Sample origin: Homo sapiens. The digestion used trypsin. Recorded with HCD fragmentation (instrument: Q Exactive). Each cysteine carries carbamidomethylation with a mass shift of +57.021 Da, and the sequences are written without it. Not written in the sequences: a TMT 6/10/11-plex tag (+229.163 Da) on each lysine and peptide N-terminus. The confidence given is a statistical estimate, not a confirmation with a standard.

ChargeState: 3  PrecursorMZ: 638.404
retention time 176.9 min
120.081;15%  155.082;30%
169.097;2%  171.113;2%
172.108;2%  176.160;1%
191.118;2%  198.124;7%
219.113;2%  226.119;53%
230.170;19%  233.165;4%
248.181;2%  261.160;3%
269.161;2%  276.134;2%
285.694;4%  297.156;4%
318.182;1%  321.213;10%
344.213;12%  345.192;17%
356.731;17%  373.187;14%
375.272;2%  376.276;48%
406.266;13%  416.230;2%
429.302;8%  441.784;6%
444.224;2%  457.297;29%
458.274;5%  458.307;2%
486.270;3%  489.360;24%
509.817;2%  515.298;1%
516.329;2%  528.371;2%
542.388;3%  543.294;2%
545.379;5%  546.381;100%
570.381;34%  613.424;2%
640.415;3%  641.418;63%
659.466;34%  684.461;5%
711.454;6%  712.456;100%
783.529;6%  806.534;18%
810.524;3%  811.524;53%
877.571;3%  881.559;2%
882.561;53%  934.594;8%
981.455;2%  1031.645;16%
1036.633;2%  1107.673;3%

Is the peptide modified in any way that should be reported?
No reportable modification.

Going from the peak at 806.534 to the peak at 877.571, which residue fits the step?
The spacing of 71.037 matches alanine (A), whose residue mass is 71.037.

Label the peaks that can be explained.
376.276,y1 +K
489.360,y2 +L
546.381,y3 +G
659.466,y4 +L
806.534,y5 +F
877.571,y6 +A
934.594,y7 +G
1031.645,y8 +P
516.329,y8^2
344.213,b1 +N
457.297,b2 +L
570.381,b3 +I
641.418,b4 +A
712.456,b5 +A
811.524,b6 +V
882.561,b7 +A
1036.633,b9 +PG
1107.673,b10 +A
528.371,y3-18
429.302,a2
542.388,a3
613.424,a4
684.461,a5
783.529,a6
155.082,PG internal
169.097,AP internal
171.113,AV internal
191.118,AF-28 internal
219.113,AF internal
226.119,APG internal
233.165,FL-28 internal
261.160,FL internal
276.134,GAF internal
297.156,APGA internal
318.182,FLG internal
373.187,PGAF internal
486.270,PGAFL internal
543.294,PGAFLG internal
120.081,imm F
230.170,cleaved tag

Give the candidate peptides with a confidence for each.
1) NLIAAVAPGAFLGLK, 0.99

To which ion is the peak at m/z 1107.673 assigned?
m/z 1107.673 corresponds to b10, i.e. the first 10 residues (NLIAAVAPGA), charge 1+.